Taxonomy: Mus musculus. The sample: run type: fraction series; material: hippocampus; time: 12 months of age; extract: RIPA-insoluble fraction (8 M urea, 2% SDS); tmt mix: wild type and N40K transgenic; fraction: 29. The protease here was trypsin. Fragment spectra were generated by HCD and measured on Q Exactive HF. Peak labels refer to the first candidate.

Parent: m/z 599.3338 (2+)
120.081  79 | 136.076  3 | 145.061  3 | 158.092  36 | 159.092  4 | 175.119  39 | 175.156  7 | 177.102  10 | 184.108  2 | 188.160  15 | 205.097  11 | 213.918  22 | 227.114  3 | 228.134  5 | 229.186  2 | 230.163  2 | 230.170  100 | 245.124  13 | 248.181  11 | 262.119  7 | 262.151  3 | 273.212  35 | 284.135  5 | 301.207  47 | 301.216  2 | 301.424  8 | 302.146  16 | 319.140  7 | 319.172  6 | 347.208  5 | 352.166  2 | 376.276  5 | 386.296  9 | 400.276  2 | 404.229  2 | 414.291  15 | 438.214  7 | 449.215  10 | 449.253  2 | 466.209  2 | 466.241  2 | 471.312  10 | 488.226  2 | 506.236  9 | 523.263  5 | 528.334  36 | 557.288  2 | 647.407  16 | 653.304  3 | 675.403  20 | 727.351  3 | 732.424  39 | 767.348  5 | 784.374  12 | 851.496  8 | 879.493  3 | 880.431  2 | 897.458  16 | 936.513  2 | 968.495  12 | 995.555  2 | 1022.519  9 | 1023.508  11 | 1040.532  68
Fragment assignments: 175.119 y1; 262.151 y2; 319.172 y3; 466.241 y4; 523.263 y5; 727.351 y7; 784.374 y8; 897.458 y9; 301.207 b1; 414.291 b2; 471.312 b3; 528.334 b4; 675.403 b5; 732.424 b6; 879.493 b7; 936.513 b8; 158.092 y1-17; 245.124 y2-17; 302.146 y3-17; 449.215 y4-17; 506.236 y5-17; 653.304 y6-17; 767.348 y8-17; 880.431 y9-17; 273.212 a1; 386.296 a2; 647.407 a5; 851.496 a7; 145.061 internal-GS; 177.102 internal-GF-28; 205.097 internal-GF; 228.134 internal-LGG; 262.119 internal-GGF; 319.140 internal-GGFG; 352.166 internal-FGF; 120.081 F immonium; 230.170 cleaved tag
Proposed peptide: [+229.1629]-ALGGFGFGSR (confidence 0.99)
Theoretical neutral mass: 1196.6505 Da
Intensity explained: 75%
Cleavages seen: 9 of 9
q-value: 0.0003
Precursor neutral mass: 1196.653 Da